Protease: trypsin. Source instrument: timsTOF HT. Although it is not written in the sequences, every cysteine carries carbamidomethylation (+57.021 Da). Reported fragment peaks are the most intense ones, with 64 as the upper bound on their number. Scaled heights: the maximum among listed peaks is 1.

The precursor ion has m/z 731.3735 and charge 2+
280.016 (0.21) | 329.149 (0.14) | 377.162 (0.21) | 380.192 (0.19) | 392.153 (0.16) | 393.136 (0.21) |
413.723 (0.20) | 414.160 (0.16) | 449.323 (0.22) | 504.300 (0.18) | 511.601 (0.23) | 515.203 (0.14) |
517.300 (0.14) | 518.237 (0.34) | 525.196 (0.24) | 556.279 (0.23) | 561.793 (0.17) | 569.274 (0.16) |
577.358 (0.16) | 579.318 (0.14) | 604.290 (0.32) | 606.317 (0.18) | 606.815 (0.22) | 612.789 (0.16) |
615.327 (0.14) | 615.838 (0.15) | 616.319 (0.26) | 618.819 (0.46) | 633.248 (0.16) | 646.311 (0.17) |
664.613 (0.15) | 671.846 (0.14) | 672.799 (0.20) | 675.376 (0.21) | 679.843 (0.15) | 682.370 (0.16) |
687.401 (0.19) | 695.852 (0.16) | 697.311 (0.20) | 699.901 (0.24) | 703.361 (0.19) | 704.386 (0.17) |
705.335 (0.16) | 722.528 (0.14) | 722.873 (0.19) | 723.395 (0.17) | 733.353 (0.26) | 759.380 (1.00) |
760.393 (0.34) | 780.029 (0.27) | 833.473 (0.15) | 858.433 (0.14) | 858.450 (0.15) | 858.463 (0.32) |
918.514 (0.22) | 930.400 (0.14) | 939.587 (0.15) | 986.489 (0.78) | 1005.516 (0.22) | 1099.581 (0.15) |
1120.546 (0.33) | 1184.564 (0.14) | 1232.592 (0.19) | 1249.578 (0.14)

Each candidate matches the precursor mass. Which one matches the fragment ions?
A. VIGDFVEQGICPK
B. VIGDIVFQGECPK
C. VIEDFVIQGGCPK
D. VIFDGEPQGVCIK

C, i.e. VIEDFVIQGGCPK. The matched b and y ions number 2 for A, 1 for B, 9 for C and 2 for D.

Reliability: 99%
Fragment ions: 380.192 is y7++ | 518.237 is y5 | 604.290 is b5 | 703.361 is b6 | 759.380 is y7 | 858.450 is y8 | 1005.516 is y9 | 1120.546 is y10 | 1249.578 is y11